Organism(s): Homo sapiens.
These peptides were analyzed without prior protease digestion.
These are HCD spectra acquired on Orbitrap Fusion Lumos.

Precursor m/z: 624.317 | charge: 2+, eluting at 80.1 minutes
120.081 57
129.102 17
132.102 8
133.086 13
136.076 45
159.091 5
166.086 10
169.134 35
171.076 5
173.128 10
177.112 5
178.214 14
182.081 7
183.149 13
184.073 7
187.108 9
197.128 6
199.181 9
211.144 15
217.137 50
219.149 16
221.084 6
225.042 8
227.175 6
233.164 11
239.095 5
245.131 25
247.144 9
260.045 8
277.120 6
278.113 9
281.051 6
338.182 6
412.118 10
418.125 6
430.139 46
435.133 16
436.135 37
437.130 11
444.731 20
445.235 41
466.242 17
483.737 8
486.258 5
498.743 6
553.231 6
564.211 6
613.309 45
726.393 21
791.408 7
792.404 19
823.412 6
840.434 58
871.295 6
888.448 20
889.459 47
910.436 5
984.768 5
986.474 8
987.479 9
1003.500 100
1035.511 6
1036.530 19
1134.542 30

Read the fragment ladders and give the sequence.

Charge 2+ and m/z 624.317 put the neutral mass of the precursor at 1246.619 Da.

Reading the y ions from the C-terminus, with water plus a proton (19.018) as the start:
y1 182.081: +163.063 = Y
y2 338.182: +156.101 = R
y3 466.242: +128.060 = Q
y4 613.309: +147.067 = F
y5 726.393: +113.084 = L/I
y6 840.434: +114.041 = N
y7 1003.500: +163.066 = Y
y8 1134.542: +131.042 = M
MH+ - last y ion: 113.08 = L/I

The peptide IMYNLFQRY is the match, with a theoretical mass of 1246.617 Da. The masses do not tell L from I, so that choice is not read from the ladders.

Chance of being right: 0.99
Assigned peaks:
182.081	y1
338.182	y2
466.242	y3
613.309	y4
726.393	y5
840.434	y6
1003.500	y7
1134.542	y8
245.131	b2
823.412	y6-NH3
986.474	y7-NH3
217.137	a2
278.113	int YN
120.081	immonium F
136.076	immonium Y
987.479	y7-NH3 iso1